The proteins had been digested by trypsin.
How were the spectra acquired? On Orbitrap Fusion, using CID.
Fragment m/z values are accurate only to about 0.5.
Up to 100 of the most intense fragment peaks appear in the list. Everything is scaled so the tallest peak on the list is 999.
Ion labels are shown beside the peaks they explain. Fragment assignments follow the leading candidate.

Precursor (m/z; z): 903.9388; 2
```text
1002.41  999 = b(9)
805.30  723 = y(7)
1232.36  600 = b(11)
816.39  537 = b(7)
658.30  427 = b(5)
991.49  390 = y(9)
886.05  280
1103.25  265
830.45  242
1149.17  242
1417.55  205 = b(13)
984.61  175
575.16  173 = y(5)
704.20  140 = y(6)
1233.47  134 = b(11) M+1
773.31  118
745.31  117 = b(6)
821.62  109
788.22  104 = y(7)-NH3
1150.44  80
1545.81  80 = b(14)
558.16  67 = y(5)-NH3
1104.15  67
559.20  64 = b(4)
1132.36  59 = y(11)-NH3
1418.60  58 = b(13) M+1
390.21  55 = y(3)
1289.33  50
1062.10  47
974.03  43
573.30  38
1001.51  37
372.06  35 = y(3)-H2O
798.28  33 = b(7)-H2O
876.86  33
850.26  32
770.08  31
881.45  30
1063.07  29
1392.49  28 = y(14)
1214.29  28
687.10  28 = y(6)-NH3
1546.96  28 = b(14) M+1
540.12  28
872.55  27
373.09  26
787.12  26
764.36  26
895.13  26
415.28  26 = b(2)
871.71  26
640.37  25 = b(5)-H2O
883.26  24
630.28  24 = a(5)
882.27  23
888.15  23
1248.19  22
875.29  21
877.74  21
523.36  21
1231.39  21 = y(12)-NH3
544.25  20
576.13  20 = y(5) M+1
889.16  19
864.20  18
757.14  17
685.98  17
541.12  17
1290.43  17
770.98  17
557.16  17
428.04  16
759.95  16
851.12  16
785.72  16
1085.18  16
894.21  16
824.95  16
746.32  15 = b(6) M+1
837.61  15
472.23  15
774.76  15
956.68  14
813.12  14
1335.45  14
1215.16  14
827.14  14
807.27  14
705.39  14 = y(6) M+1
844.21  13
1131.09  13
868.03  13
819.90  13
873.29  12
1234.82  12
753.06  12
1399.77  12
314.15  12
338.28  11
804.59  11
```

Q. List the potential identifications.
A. [+229.1629]-GQGSVSASVTEGQQNE 99%